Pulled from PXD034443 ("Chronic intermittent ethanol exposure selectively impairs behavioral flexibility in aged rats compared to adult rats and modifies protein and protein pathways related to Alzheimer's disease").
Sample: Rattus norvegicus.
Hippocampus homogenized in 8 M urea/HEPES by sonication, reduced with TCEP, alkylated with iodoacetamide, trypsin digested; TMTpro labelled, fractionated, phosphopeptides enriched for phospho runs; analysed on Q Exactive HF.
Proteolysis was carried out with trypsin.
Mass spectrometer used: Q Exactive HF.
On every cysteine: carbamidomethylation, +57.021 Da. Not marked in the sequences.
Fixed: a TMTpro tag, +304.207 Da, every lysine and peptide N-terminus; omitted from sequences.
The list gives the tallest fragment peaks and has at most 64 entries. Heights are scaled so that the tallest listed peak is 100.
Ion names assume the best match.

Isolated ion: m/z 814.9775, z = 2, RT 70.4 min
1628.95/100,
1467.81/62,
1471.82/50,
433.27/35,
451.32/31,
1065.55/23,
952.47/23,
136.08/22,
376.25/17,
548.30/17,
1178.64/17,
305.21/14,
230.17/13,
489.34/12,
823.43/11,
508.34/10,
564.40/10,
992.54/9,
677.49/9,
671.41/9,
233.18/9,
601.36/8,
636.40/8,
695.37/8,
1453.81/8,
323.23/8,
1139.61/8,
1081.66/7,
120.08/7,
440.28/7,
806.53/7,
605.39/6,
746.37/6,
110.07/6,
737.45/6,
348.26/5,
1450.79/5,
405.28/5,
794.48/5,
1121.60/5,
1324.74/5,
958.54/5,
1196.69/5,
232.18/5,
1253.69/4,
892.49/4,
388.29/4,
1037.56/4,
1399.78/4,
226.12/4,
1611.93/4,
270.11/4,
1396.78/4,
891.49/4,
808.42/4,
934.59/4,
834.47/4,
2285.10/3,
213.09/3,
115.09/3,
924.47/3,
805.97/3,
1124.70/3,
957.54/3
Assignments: 120.08 Imm-F | 305.21 cleaved tag | 405.28 a1 | 433.27 b1 | 451.32 y1 | 548.30 b2 | 564.40 y2 | 677.49 y3 | 695.37 b3 | 805.97 parent-18^2 | 806.53 y4 | 823.43 b4 | 924.47 a5 | 934.59 y5 | 952.47 b5 | 1037.56 a6 | 1065.55 b6 | 1081.66 y6 | 1178.64 b7 | 1196.69 y7 | 1628.95 parent
Suggested sequence: QDFQELIK
Match confidence: near certain, 99%
Modifications: only the fixed ones | Molecular formula: C62[13C]14H123N13[15N]4O21 | Precursor error: -1.6 ppm | Intensity explained: 48% | Backbone bonds with an ion: 7 of 7 | Protein: Vacuolar protein sorting-associated protein 33B (Vps33b, Q63616) | Position in protein: 358-365 | Protein's organism: Rattus norvegicus | Order not fixed by the main ion series: none